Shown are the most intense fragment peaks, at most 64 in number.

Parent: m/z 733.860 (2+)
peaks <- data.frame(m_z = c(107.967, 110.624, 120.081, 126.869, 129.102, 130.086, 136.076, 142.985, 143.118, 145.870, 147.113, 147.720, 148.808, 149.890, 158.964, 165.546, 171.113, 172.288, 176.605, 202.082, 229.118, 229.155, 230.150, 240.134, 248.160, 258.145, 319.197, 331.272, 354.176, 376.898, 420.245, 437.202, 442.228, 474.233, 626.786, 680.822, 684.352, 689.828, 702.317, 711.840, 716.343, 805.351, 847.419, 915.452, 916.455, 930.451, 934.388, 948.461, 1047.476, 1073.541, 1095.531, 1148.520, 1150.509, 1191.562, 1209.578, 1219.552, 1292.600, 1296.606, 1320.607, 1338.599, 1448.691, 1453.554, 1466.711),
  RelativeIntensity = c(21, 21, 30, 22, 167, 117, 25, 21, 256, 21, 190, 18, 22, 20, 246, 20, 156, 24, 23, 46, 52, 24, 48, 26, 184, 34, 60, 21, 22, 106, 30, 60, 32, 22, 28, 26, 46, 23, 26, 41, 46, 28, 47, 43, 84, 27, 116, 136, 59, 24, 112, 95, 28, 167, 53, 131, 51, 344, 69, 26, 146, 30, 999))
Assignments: 1466.71 parent, 1296.61 y11, 143.12 a2, 147.11 y1, 248.16 y2, 129.10 y1-H2O, 1191.56 y10-H2O, 171.11 b2, 948.46 y8, 1219.55 b11, 130.09 y1-NH3, 934.39 b8, 1095.53 y9, 1148.52 b10, 1320.61 b12, 319.20 y3, 437.20 internal-E[+21.9819]LTA, 1047.48 b9, 1209.58 y10, 230.15 a3, 847.42 y7, 684.35 y6, 202.08 internal-SN, 258.15 b3, 120.08 imm. F, 420.25 y4, 930.45 y8-H2O, 240.13 b3-H2O, 136.08 imm. Y, 354.18 b4-H2O
Proposed peptide: GLSNFTYELTATK, carrying a sodium ion in place of a proton (+21.982 Da) at an undetermined site
Probability correct: 90%
Protein match: Emp24/gp25L/p24 family protein (NVIE_023440, A0A060HMA0)

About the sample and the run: organism=Nitrososphaera viennensis EN76. The study characterises the membrane protein complexes of the ammonia-oxidizing archaeon Nitrososphaera viennensis to determine the subunit composition of the ammonia monooxygenase (AMO) complex. Membrane proteins from bioreactor-grown cells were separated by blue native PAGE, and gel bands were analysed by proteomics. The main AMO band was further resolved by SDS-Tricine-PAGE, and an AmoC band was digested with trypsin, chymotrypsin or GluC to distinguish AmoC homologs. Conditions of this sample: strain: EN76; material: membrane fraction; medium: freshwater medium with ammonium chloride and pyruvate; setting: continuous bioreactor culture; extract: n-dodecyl-beta-D-maltoside solubilised membrane proteins, gel bands. Protease for the digest: trypsin. The instrument in this experiment was Q Exactive HF. These are deconvoluted peaks, so an ion of higher charge, the precursor included, can appear at its 1+ m/z.